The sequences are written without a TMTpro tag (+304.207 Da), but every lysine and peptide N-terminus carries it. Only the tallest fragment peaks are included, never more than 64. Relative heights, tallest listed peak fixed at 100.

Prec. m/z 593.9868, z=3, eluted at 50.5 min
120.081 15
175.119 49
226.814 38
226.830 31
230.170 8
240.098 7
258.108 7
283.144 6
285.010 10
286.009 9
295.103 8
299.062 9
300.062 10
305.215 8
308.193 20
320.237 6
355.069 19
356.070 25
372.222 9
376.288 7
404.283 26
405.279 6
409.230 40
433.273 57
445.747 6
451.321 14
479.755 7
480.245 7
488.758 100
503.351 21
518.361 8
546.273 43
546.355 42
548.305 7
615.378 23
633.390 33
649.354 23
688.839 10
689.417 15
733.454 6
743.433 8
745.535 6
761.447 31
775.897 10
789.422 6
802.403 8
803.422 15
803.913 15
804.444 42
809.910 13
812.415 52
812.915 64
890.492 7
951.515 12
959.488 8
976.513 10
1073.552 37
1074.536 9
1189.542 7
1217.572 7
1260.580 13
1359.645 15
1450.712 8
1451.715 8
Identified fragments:
  175.119 y1 +R
  409.230 y3 +PH
  976.513 y7
  488.758 y7++
  546.273 y8++ +D
  688.839 y11++ +VAD
  404.283 b1 +V
  503.351 b2 +V
  689.417 b4 +AD
  804.444 b5 +D
  951.515 b6 +F
  803.422 b11++
  548.305 y4-NH3
  649.354 y5-NH3
  812.415 y6-NH3
  959.488 y7-NH3
  479.755 y7-H2O++
  480.245 y7-NH3++
  1189.542 y9-NH3
  1260.580 y10-NH3
  1359.645 y11-NH3
  376.288 a1
  120.081 imm(F)
  305.215 intact tag
Possible identities: {"VVADDFYTRPHR": 0.99}
Modified residues: only the fixed ones; Chemical formula: C74[13C]7H123N21[15N]2O22; Precursor mass error: -0.2 ppm; Share of listed intensity explained: 46%; Bonds covered: 7 of 11; Residues whose order the peaks leave open: A3-D4, Y7-R9, P10-H11

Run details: Digestion protease: trypsin. The spectra were recorded on Orbitrap Fusion Lumos.